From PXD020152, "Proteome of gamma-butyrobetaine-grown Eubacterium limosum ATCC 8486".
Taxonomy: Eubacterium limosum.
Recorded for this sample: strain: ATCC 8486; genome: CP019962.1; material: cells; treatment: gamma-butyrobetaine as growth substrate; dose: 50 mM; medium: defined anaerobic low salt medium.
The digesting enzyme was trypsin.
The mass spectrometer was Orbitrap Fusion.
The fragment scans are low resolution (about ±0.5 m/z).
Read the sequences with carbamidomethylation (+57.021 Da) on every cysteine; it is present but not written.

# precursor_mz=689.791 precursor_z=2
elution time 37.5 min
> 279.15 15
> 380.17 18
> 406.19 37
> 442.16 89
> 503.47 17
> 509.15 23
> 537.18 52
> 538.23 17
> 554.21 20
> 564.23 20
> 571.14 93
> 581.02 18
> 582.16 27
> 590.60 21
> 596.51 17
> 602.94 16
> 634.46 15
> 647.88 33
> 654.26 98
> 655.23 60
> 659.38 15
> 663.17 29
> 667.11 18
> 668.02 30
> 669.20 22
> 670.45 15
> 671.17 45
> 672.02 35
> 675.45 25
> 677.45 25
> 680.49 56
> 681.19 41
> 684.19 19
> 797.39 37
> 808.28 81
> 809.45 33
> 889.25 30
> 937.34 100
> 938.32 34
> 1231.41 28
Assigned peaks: 279.15 is y2, 442.16 is y3, 564.23 is b5-H2O, 571.14 is y4, 582.16 is b5, 680.49 is precursor-H2O(2+), 684.19 is y5, 797.39 is y6, 808.28 is b7, 809.45 is b7 M+1, 937.34 is b8, 938.32 is b8 M+1, 1231.41 is b10
Rank 1: SDSYEILEYME
Confidence: 99%
Elemental formula: C60H87N11O24S
Calculated mass: 1377.5646 Da
Bonds covered: 6 of 10
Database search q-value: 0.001
Organism: Eubacterium limosum
Observed mass: 1377.567 Da